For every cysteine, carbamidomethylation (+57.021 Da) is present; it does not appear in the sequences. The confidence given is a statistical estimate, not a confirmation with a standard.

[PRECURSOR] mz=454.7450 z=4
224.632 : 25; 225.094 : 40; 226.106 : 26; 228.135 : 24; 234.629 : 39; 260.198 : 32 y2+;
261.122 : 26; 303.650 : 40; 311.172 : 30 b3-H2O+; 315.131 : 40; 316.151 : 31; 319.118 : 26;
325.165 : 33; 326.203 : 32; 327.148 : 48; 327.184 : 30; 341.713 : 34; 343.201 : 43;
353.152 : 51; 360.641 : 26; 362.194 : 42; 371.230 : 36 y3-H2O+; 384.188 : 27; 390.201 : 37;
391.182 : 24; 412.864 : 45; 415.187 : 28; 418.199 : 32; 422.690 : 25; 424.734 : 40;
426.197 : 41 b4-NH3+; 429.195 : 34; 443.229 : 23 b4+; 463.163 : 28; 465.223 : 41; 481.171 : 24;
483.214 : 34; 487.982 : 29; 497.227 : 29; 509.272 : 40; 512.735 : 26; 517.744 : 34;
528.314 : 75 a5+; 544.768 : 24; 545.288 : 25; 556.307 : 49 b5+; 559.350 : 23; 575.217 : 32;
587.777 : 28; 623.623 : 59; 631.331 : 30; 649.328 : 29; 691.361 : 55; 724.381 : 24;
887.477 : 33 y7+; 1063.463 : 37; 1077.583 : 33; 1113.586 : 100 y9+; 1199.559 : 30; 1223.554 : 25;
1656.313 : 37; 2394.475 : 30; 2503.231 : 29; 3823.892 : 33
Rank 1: KEANLFPEQQNKEIK (prob. 90%)
Formula: C80H130N22O26 | Theoretical neutral mass: 1814.9527 Da | Share of listed intensity explained: 19% | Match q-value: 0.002 | Protein: Large ribosomal subunit protein eL6A (RPL6A, Q02326) | Protein positions: 117-131 | Measured neutral mass: 1814.951 Da | Order not shown by the fragments: K1-N4, P7-E8, Q9-E13, I14-K15

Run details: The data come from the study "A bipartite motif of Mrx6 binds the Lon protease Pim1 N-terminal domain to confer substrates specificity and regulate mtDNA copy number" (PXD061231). Sample: Saccharomyces cerevisiae. The study asks how the Pet20-domain protein Mrx6, with Pet20 and Mam33, regulates mitochondrial DNA copy number in budding yeast through the Lon protease Pim1. Mitochondrial proteomes and immunoprecipitates from wild-type and mutant strains were analysed by LC-MS/MS to find proteins stabilised when the Mrx6-Pim1 interaction is lost. Recorded for this sample: material: mitochondria. The enzyme used for digestion was trypsin. The experiment used impact II as its mass spectrometer. These are deconvoluted peaks, so an ion of higher charge, the precursor included, can appear at its 1+ m/z.